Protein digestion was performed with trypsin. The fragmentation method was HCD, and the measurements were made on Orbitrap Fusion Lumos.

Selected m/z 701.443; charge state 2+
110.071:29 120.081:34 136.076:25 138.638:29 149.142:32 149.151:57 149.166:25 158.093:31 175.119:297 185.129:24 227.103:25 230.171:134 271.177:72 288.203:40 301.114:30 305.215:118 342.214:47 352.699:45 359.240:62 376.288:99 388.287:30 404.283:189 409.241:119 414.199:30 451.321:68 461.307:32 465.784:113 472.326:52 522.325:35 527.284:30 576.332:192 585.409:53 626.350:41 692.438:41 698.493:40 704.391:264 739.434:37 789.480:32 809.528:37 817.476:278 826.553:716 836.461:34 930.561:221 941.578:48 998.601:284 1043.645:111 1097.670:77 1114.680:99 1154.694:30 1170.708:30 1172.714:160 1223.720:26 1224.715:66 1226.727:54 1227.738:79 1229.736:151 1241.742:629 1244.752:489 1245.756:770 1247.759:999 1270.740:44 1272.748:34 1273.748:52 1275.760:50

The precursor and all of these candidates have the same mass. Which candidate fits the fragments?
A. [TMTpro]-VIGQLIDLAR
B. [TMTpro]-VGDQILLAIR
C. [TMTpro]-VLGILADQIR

B fits best.

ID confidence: very strong, 99%
Labelled peaks:
| m/z | ion |
|---|---|
| 158.09 | y1-NH3 |
| 175.12 | y1 |
| 185.13 | int LA |
| 271.18 | y2-NH3 |
| 288.20 | y2 |
| 301.11 | int GDQ |
| 305.22 | whole tag |
| 342.21 | y3-NH3 |
| 359.24 | y3 |
| 376.29 | a1 |
| 404.28 | b1 |
| 414.20 | int GDQI |
| 461.31 | b2 |
| 472.33 | y4 |
| 576.33 | b3 |
| 585.41 | y5 |
| 692.44 | prec-H2O²⁺ |
| 698.49 | y6 |
| 704.39 | b4 |
| 789.48 | a5 |
| 809.53 | y7-NH3 |
| 817.48 | b5 |
| 826.55 | y7 |
| 930.56 | b6 |
| 941.58 | y8 |
| 998.60 | y9 |
| 1043.65 | b7 |
| 1114.68 | b8 |